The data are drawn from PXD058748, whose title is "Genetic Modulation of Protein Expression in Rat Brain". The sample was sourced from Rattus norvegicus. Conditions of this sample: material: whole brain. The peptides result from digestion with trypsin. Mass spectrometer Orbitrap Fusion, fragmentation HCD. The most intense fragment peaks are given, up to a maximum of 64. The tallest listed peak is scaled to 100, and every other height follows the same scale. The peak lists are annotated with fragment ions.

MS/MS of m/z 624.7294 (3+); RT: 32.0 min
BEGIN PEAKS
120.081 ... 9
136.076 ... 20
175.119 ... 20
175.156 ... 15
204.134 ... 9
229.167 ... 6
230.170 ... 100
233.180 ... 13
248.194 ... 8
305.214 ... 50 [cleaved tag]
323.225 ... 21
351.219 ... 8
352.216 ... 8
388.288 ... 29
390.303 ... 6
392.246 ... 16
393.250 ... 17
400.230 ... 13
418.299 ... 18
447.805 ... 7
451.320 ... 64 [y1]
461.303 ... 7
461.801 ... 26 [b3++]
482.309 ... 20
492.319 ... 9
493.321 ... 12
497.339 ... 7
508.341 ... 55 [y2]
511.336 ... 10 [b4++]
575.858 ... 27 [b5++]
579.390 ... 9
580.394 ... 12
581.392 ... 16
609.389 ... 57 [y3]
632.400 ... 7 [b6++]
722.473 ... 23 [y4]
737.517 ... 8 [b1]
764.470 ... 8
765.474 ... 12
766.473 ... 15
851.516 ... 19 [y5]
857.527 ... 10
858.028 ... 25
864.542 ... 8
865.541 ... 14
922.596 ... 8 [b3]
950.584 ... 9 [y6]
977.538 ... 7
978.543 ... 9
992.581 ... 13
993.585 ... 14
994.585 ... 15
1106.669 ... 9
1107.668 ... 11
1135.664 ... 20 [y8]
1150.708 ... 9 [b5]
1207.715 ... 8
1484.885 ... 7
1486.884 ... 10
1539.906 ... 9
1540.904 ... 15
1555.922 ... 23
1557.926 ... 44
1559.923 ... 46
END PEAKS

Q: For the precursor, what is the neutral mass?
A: 1871.166 Da. Working: subtract the proton mass 1.00728 from the m/z, then multiply by 3.

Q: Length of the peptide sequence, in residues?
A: The peptide is 9 residues long.

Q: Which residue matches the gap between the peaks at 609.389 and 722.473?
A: Gap 113.084: leucine or isoleucine (L/I), residue mass 113.084.

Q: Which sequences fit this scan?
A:
  (tmtpro)-K(tmtpro)GQVELTGK(tmtpro) (confidence 0.99)

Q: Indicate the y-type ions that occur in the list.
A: y1, y2, y3, y4, y5, y6 and y8.